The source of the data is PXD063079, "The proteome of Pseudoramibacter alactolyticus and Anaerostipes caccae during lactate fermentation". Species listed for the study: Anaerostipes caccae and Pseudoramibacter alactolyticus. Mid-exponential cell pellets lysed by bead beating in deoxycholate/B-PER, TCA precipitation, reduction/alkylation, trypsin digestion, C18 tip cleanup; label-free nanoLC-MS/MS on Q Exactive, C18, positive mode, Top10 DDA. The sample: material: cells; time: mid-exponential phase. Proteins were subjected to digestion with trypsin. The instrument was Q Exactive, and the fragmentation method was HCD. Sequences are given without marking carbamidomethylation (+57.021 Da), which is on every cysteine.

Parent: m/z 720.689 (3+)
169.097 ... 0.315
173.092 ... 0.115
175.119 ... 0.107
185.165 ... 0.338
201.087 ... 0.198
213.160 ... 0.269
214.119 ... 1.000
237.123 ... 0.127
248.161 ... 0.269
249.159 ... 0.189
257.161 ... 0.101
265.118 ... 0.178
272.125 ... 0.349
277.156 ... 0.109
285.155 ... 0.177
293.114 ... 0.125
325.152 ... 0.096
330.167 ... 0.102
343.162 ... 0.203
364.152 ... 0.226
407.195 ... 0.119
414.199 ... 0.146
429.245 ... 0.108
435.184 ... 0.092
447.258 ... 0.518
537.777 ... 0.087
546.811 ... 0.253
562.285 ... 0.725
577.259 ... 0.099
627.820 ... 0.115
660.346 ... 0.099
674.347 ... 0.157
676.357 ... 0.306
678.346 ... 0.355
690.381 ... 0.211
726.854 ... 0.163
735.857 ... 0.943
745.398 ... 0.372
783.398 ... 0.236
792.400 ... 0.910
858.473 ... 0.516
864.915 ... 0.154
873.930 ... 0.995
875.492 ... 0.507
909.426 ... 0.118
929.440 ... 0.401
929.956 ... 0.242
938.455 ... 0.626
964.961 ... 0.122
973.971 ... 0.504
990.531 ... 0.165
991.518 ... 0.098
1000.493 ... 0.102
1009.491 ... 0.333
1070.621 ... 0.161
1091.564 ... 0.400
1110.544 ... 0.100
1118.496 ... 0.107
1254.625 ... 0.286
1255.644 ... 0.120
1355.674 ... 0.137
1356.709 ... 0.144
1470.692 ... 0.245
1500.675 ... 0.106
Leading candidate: AAAAEYLDTYTDGKKN[+0.9840]GAATK
Probability correct: 99%
Mods: deamidation on N16 | Elemental formula: C93H146N24O35 | Explained intensity: 80% | Bond coverage: 15 of 20 | Protein's organism: Anaerostipes caccae
Matched peaks: {"248.161": "y2", "447.258": "y5", "562.285": "y6", "690.381": "y7", "875.492": "y9", "990.531": "y10", "1091.564": "y11", "1254.625": "y12", "627.820": "y12++", "1355.674": "y13", "678.346": "y13++", "735.857": "y14++", "792.400": "y15++", "873.930": "y16++", "938.455": "y17++", "973.971": "y18++", "1009.491": "y19++", "214.119": "b3", "285.155": "b4", "414.199": "b5", "577.259": "b6", "1470.692": "b14", "429.245": "y5-H2O", "858.473": "y9-NH3", "537.777": "y11-NH3++", "726.854": "y14-H2O++", "783.398": "y15-H2O++", "864.915": "y16-H2O++", "929.440": "y17-H2O++", "929.956": "y17-NH3++", "964.961": "y18-H2O++", "1000.493": "y19-H2O++", "257.161": "a4", "173.092": "AT internal", "201.087": "AE internal", "237.123": "TY-CO internal", "249.159": "YL-CO internal", "265.118": "TY internal", "272.125": "AAE internal", "277.156": "YL internal", "293.114": "EY internal", "330.167": "LDT internal", "343.162": "AAAE internal", "364.152": "AEY internal"}